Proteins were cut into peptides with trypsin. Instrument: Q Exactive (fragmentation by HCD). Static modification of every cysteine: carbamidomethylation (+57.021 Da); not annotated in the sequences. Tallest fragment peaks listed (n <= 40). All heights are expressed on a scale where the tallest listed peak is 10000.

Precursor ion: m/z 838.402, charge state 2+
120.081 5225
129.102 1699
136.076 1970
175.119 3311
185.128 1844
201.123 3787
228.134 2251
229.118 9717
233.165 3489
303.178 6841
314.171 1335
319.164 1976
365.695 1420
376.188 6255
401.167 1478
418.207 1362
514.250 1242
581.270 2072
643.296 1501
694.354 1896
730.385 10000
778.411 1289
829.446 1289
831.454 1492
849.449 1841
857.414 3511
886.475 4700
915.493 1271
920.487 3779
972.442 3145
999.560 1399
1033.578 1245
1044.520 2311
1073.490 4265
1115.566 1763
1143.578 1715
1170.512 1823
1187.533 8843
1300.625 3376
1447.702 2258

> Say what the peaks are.
y1 175.119; y2 303.178; y3 418.207; y4 581.270; y5 694.354; y6 857.414; y7 972.442; y8 1073.490; y9 1187.533; y10 1300.625; y11 1447.702; b2 229.118; b3 376.188; y9-17 1170.512; a2 201.123; IN internal 228.134; immonium F 120.081; immonium Y 136.076

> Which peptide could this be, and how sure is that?
VEFINTDYLYDQR (prob. 0.99)

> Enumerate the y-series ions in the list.
y1, y2, y3, y4, y5, y6, y7, y8, y9, y10 and y11.